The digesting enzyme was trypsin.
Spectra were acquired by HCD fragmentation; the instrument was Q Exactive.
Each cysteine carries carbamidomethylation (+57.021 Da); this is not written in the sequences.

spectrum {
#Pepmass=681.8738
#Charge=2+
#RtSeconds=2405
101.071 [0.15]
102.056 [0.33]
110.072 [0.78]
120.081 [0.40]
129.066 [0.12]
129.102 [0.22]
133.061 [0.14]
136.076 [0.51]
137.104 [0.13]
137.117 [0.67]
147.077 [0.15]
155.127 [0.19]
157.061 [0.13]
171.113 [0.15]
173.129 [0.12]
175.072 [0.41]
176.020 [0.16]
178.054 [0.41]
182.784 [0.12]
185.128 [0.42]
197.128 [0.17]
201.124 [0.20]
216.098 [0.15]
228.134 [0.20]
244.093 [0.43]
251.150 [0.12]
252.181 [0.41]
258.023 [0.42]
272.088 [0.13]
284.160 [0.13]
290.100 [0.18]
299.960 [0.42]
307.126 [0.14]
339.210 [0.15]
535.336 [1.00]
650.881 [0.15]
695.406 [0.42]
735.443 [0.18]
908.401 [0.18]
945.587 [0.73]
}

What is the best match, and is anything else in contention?
* SSDQPLTVPVSPK(+8) | confident, 99%

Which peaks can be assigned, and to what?
ion	m/z
Imm-Q	101.071
y1-H2O	137.117
a2	147.077
y1	155.127
b2-H2O	157.061
b2	175.072
y2	252.181
b3-H2O	272.088
PVS internal	284.160
b3	290.100
y3	339.210
y5	535.336
y7	735.443
y9	945.587

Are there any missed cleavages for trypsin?
There are none.

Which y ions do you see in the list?
y1, y2, y3, y5, y7 and y9.